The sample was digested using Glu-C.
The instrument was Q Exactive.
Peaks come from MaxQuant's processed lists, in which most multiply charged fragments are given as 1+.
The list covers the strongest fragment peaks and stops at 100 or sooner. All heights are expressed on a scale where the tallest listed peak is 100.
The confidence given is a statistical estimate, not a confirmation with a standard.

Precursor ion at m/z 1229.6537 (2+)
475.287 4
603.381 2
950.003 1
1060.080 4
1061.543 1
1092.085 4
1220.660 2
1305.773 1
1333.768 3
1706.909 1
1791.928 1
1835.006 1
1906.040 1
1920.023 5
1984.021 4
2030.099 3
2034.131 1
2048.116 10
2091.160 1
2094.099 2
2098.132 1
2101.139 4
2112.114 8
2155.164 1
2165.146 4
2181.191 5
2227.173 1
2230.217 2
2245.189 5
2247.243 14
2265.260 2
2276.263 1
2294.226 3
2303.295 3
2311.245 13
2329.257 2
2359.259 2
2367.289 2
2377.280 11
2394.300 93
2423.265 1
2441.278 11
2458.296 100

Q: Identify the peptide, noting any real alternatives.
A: VNPQNKAARLQISM(+15.99)C(+57.02)QKKAKE
Assignment confidence: 99%

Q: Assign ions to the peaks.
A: 475.287 (y4) | 603.381 (y5) | 1061.543 (y9-CH4SO) | 1092.085 (b19++) | 1220.660 (precursor-H2O++) | 1305.773 (a12) | 1333.768 (b12) | 1706.909 (y14) | 1791.928 (b16-CH4SO) | 1906.040 (y16) | 1920.023 (b17-CH4SO) | 1984.021 (b17) | 2048.116 (b18-CH4SO) | 2094.099 (b18-H2O) | 2112.114 (b18) | 2165.146 (b19-H2O) | 2181.191 (y19-CH4SO) | 2227.173 (y19-H2O) | 2245.189 (y19) | 2247.243 (b20-CH4SO) | 2294.226 (b20-NH3) | 2311.245 (b20) | 2458.296 (precursor)